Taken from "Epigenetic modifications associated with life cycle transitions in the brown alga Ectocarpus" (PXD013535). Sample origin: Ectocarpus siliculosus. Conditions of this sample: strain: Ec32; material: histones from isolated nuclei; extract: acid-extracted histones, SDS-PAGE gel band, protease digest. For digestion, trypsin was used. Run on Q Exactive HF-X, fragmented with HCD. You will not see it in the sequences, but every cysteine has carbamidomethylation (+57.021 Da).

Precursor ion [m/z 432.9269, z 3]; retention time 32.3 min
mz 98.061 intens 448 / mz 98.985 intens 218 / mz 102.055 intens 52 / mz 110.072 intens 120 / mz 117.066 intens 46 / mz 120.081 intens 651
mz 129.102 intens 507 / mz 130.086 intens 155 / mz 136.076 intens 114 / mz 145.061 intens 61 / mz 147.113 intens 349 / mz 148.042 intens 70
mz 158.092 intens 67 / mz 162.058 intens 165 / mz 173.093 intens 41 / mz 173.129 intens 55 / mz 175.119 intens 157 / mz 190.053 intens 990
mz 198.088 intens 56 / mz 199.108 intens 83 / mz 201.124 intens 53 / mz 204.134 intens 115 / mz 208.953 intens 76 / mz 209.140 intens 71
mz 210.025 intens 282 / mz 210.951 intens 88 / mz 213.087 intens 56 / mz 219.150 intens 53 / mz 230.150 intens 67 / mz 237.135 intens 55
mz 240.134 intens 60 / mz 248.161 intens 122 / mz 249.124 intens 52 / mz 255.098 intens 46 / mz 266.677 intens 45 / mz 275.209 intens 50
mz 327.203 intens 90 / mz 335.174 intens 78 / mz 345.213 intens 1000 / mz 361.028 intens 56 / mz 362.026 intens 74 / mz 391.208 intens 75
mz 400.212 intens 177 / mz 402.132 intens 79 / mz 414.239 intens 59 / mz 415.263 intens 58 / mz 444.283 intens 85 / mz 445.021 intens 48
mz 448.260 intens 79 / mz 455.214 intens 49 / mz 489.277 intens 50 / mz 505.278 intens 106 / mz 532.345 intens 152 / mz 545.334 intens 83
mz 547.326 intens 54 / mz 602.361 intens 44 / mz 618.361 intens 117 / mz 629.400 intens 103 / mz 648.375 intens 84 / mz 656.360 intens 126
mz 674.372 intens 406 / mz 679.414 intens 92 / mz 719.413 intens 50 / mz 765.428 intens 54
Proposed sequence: KQTFLFVGTKK (near certain)
PTMs: none
Formula: C62H101N15O15
Monoisotopic mass: 1295.7602 Da
Backbone bonds with an ion: 5 of 10
Order not shown by the fragments: K1-F4, V7-T9
Matched peaks: b2-H2O++ = 120.081, y1-H2O = 129.102, y1-NH3 = 130.086, y1 = 147.113, b2-NH3 = 240.134, y5++ = 266.677, y2 = 275.209, y4-H2O = 415.263, b4 = 505.278, y5 = 532.345, b5 = 618.361, y6 = 679.414, b6 = 765.428